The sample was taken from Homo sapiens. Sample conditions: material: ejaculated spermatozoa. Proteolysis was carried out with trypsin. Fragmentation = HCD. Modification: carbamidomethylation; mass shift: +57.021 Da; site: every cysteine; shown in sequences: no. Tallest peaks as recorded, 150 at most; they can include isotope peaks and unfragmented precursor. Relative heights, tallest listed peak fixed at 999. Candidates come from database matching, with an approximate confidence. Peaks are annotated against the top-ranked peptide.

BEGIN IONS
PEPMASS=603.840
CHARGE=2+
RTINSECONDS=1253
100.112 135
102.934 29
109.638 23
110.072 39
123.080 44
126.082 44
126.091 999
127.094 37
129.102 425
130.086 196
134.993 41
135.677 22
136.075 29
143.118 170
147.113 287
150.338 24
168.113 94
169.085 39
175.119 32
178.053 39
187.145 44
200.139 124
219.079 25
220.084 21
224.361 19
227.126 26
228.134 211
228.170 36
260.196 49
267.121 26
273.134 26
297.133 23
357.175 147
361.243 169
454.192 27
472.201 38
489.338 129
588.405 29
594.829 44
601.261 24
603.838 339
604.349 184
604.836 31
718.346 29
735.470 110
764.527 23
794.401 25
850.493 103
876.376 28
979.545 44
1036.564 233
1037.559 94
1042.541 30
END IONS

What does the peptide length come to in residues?
It contains 10 residues.

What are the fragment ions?
147.11 y_1 +K, 260.20 y_2 +L, 361.24 y_3 +T, 489.34 y_4 +K, 588.41 y_5 +V, 735.47 y_6 +F, 850.49 y_7 +D, 979.55 y_8 +E, 1036.56 y_9 +G, 228.13 b_2 +(ac)-KG, 357.18 b_3 +E, 472.20 b_4 +D, 718.35 b_6 +FV, 129.10 y_1-H2O, 130.09 y_1-NH3, 454.19 b_4-H2O, 601.26 b_5-H2O, 1042.54 b_9-H2O, 143.12 a_1, 200.14 a_2, 594.83 precursor-H2O 2+, 603.84 precursor 2+, 228.17 int VK, 1037.56 y_9 M+1

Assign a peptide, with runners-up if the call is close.
1. (ac)-KGEDFVKTLK (0.99)

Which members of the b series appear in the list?
b2, b3, b4 and b6.

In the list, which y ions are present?
y1, y2, y3, y4, y5, y6, y7, y8 and y9.

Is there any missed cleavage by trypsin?
Yes; the enzyme missed 2, after K1 and K7.